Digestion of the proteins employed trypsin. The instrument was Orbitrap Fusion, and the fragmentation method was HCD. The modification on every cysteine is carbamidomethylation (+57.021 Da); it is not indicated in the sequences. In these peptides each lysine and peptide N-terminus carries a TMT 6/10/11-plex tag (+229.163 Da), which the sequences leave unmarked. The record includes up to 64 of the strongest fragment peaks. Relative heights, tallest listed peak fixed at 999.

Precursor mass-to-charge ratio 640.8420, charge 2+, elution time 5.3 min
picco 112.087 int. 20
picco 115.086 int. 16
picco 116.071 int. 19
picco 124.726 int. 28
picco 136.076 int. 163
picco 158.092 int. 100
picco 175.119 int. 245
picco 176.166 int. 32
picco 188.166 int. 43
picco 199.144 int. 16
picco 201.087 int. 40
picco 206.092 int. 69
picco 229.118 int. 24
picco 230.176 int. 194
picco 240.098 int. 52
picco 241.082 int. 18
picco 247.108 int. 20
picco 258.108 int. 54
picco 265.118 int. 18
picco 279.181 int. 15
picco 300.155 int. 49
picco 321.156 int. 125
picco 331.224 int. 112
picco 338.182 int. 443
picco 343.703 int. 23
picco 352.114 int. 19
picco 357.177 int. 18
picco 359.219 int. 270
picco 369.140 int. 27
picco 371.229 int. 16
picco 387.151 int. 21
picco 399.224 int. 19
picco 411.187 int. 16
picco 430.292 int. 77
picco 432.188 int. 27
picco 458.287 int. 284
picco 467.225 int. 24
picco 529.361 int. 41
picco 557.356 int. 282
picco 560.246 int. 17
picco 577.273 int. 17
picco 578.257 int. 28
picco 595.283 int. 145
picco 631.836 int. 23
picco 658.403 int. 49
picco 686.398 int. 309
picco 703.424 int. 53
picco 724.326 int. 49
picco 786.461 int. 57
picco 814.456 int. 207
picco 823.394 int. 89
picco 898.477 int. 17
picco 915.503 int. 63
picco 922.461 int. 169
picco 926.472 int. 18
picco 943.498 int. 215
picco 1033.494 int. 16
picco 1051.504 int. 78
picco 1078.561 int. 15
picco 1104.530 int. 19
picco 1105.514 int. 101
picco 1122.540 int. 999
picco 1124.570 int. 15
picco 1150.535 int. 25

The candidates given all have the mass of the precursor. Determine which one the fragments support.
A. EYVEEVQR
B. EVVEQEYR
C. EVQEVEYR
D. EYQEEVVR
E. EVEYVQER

B. Counting the matched b and y ions gives 3 for A, 11 for B, 9 for C, 3 for D and 5 for E.

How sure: 0.99
Peak assignments: 338.182 = y2, 686.398 = b4, 557.356 = b3, 175.119 = y1, 943.498 = b6, 814.456 = b5, 922.461 = y7, 136.076 = imm Y, 595.283 = y4, 321.156 = y2-NH3, 158.092 = y1-NH3, 823.394 = y6, 915.503 = a6, 258.108 = internal EQ, 240.098 = internal EQ-H2O, 724.326 = y5, 578.257 = y4-NH3, 369.140 = internal EQE-H2O, 467.225 = y3, 229.118 = internal VE, 631.836 = p-H2O++, 387.151 = internal EQE, 112.087 = imm R-NH3, 926.472 = b6-NH3, 357.177 = internal VEQ, 577.273 = y4-H2O, 199.144 = internal VV